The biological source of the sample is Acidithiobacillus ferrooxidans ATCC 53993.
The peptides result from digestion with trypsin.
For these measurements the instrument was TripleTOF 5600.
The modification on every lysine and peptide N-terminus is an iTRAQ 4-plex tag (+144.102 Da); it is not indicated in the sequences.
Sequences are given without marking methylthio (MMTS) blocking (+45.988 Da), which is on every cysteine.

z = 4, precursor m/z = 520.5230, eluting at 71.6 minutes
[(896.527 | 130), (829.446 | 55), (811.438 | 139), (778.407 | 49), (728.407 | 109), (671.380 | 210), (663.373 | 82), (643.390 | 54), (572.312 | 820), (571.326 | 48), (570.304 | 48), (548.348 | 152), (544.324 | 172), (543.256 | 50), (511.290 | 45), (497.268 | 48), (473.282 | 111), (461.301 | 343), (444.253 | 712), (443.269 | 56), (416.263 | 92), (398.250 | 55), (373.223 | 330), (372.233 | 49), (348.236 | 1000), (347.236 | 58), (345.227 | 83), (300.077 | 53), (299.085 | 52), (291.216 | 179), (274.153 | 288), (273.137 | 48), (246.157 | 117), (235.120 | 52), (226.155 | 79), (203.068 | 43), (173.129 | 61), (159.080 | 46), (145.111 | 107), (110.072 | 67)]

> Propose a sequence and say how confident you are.
1) EVAQVGTISANSDDSIGK, secure, 99%

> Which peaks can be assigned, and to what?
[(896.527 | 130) [none], (829.446 | 55) [b7], (811.438 | 139) [b7-H2O], (778.407 | 49) [y6], (728.407 | 109) [b6], (671.380 | 210) [b5], (663.373 | 82) [y5], (643.390 | 54) [a5], (572.312 | 820) [b4], (571.326 | 48) [none], (570.304 | 48) [none], (548.348 | 152) [y4], (544.324 | 172) [none], (543.256 | 50) [none], (511.290 | 45) [none], (497.268 | 48) [none], (473.282 | 111) [none], (461.301 | 343) [none], (444.253 | 712) [b3], (443.269 | 56) [none], (416.263 | 92) [a3], (398.250 | 55) [none], (373.223 | 330) [b2], (372.233 | 49) [none], (348.236 | 1000) [y2], (347.236 | 58) [none], (345.227 | 83) [a2], (300.077 | 53) [none], (299.085 | 52) [none], (291.216 | 179) [y1], (274.153 | 288) [b1], (273.137 | 48) [none], (246.157 | 117) [a1], (235.120 | 52) [none], (226.155 | 79) [none], (203.068 | 43) [none], (173.129 | 61) [none], (159.080 | 46) [none], (145.111 | 107) [none], (110.072 | 67) [none]]

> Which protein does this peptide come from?
Chaperonin GroEL (groEL, B5EN19), residues 143 to 160.

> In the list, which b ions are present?
b1, b2, b3, b4, b5, b6 and b7.